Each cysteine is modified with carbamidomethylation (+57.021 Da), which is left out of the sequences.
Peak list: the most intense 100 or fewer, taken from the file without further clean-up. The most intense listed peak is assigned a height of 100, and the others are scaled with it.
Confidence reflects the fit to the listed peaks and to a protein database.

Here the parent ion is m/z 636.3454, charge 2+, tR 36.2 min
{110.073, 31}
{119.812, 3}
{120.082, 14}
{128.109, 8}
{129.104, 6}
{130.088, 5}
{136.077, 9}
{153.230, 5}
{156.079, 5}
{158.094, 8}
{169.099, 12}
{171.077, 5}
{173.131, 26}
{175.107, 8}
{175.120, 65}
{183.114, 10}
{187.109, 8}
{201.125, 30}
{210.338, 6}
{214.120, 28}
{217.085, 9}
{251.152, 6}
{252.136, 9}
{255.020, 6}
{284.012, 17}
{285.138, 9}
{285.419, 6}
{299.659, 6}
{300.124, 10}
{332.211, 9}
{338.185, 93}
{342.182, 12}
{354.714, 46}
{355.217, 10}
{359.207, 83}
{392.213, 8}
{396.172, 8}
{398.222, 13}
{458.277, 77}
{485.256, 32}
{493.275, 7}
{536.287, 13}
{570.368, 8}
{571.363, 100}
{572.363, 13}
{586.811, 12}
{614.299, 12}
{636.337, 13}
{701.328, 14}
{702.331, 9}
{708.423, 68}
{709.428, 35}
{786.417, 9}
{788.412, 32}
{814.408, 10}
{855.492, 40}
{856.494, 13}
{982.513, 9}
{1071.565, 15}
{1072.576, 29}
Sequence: VTSEFHLVPSR, probability 0.99
Elemental formula: C57H90N16O17 | Precursor mass error: +7.3 ppm | Matched intensity: 65% | Bonds covered: 8 of 10 | From protein: Nectin-4 (NECTIN4, Q96NY8) | Location: 204-214 | Taxon: Homo sapiens | Precursor neutral mass: 1270.676 Da | Stretches of unproven order: S3-E4, P9-S10
Labelled peaks:
y1: 175.120
y3: 359.207
y4: 458.277
y5: 571.363
y6: 708.423
y6^2: 354.714
y7: 855.492
y9: 1071.565
y9^2: 536.287
y10^2: 586.811
b2: 201.125
b6: 701.328
b7: 814.408
y1-17: 158.094
y3-17: 342.182
b2-18: 183.114
a2: 173.131
a7: 786.417
internal SE: 217.085
internal HL: 251.152
internal FH: 285.138
internal FHL: 398.222
immonium H: 110.073
immonium F: 120.082
y6^2 M+1: 355.217
y5 M+1: 572.363
b6 M+1: 702.331
y6 M+1: 709.428
y7 M+1: 856.494

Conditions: Sample organism: Homo sapiens. The fragmentation method was HCD.